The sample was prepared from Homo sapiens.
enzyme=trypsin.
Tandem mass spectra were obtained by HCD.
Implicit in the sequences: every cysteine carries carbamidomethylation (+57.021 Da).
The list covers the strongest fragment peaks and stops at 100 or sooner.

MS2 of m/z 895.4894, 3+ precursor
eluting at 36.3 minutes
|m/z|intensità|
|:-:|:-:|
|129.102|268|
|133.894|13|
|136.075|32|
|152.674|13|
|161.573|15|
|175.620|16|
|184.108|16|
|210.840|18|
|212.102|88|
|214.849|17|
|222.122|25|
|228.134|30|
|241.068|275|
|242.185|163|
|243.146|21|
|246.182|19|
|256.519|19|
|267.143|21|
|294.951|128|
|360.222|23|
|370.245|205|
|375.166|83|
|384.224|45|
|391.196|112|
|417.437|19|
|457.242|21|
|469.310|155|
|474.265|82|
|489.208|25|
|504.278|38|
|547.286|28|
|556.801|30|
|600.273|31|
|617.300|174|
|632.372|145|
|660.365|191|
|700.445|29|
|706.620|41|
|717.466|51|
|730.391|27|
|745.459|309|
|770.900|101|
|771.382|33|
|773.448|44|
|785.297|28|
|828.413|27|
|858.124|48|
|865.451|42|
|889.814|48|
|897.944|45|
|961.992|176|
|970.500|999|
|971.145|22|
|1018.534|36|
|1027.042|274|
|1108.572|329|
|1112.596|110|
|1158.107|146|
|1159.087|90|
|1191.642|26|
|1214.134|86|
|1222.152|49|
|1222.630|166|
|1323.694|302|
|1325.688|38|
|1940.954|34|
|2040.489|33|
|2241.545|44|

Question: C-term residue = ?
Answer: Lysine, written K.

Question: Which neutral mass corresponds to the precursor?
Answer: The calculation (m/z − 1.00728) × 3 returns 2683.446 Da.

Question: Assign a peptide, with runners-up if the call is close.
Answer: {"LKQVYIPNYNKPNPNQISVNNVK": 0.99}

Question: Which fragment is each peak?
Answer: 970.500: y17 2+ | 1108.572: y19 2+ | 745.459: b6 | 1323.694: y12 | 1027.042: y18 2+ | 129.102: y1-H2O | 370.245: b3 | 660.365: y6 | 961.992: y17-NH3 2+ | 617.300: internal PNYNK | 242.185: b2 | 469.310: b4 | 1158.107: y20 2+ | 632.372: b5 | 391.196: internal QVY | 1112.596: y10 | 212.102: internal PN | 375.166: internal PNY | 474.265: y4 | 717.466: a6 | 889.814: parent-NH3 3+ | 773.448: y7 | 504.278: internal QVYI | 1018.534: y18-NH3 2+ | 136.075: imm Y | 556.801: y10 2+ | 228.134: internal QV | 489.208: internal PNYN | 360.222: y3 | 457.242: y4-NH3 | 243.146: internal NK | 246.182: y2 | 184.108: internal PN-CO

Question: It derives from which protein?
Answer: Metastasis-associated protein MTA1 (MTA1, Q13330), residues 351 to 373.

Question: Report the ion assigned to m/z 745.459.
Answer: The signal at m/z 745.459 corresponds to b6, namely the first 6 residues (LKQVYI), charge 1+.

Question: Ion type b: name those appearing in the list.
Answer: b2, b3, b4, b5 and b6.

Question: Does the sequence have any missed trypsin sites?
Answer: 1 (after K2).